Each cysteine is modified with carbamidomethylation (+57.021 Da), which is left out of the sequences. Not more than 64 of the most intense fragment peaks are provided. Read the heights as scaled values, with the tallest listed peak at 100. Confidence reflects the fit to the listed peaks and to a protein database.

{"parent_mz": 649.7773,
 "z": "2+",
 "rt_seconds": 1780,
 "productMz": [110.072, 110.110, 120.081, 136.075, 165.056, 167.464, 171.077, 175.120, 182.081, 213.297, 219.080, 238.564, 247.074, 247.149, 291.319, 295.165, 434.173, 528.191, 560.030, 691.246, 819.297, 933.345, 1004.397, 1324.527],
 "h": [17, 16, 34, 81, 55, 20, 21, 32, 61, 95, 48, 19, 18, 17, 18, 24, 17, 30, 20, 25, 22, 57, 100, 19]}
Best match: DMSGHYQNALY - confident, 99%
Molecular formula: C56H79N15O19S
Calculated monoisotopic mass: 1297.5397 Da
Matched intensity: 56%
Cleavages seen: 7 of 10
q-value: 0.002
Protein: Coatomer subunit alpha (COPA, P53621)
Cleavage: one end was not made by the enzyme
Order not fixed by the main ion series: D1-M2, S3-H5
Ions assigned:
110.072: immonium H
136.075: immonium Y
182.081: y1
219.080: a2
247.074: b2
295.165: y2
528.191: b5
691.246: b6
819.297: b7
933.345: b8
1004.397: b9

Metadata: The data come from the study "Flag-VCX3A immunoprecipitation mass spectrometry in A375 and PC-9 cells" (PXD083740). The sample was taken from Homo sapiens. Nuclear extracts by sequential fractionation, anti-Flag immunoprecipitation with Protein A/G beads, acid elution, trypsin digestion; label-free DDA LC-MS/MS on Q Exactive HF Orbitrap. Sample conditions: material: nuclear extract; genotype: doxycycline-inducible 3xFlag-VCX3A; extract: anti-Flag immunoprecipitate. enzyme=trypsin. Fragmentation: HCD; instrument: Q Exactive HF.